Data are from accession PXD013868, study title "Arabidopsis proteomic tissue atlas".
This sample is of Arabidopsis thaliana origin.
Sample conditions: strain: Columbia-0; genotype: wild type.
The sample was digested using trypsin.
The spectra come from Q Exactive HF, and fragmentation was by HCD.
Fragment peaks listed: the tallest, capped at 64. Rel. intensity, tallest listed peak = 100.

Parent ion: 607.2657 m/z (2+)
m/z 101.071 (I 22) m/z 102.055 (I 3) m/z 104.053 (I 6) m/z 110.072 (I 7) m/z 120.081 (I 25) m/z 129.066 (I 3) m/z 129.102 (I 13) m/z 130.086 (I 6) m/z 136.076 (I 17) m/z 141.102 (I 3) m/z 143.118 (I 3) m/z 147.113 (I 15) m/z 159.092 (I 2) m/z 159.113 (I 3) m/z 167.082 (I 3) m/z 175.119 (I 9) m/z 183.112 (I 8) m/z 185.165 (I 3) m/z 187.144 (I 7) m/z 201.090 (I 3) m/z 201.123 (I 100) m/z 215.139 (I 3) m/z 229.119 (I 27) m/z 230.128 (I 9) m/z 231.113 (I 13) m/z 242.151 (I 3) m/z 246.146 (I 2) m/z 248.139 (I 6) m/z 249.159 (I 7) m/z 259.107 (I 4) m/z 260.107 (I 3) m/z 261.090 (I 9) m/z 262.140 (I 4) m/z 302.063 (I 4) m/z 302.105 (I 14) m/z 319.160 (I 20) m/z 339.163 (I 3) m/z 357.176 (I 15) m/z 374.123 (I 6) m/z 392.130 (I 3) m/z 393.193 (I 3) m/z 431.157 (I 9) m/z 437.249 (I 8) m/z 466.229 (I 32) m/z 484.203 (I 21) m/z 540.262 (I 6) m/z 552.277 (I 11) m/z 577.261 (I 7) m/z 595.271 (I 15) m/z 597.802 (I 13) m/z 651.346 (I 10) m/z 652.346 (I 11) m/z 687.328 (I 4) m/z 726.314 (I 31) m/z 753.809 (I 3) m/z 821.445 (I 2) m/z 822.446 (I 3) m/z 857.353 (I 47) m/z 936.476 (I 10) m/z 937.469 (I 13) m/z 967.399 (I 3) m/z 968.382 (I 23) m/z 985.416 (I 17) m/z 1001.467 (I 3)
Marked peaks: 147.113 (y1), 262.140 (y2), 319.160 (y3), 466.229 (y4), 595.271 (y5), 726.314 (y6), 857.353 (y7), 985.416 (y8), 229.119 (b2), 357.176 (b3), 129.102 (y1-H2O), 130.086 (y1-NH3), 577.261 (y5-H2O), 967.399 (y8-H2O), 968.382 (y8-NH3), 484.203 (y8-H2O++), 339.163 (b3-H2O), 201.123 (a2), 242.151 (internal LQ), 260.107 (internal QM), 261.090 (internal ME), 374.123 (internal MME-H2O), 392.130 (internal MME), 101.071 (Imm-Q), 102.055 (Imm-E), 104.053 (Imm-M), 120.081 (Imm-F)
Proposed peptide: DLQMMEFGDK
P(correct): 99%
PTMs: none; Chemical formula: C51H80N12O18S2; Calculated monoisotopic mass: 1212.5155 Da; Mass error: +1.1 ppm; Matched intensity: 66%; Bonds covered: 8 of 9; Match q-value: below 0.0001; Precursor neutral mass: 1212.517 Da; Residues the ladder does not order: D1-L2
Apparently also in the isolation window: QFDGLVDVYR (2+), giving 175.119 (y1), 437.249 (y3), 552.277 (y4), 651.346 (y5), 936.476 (y8)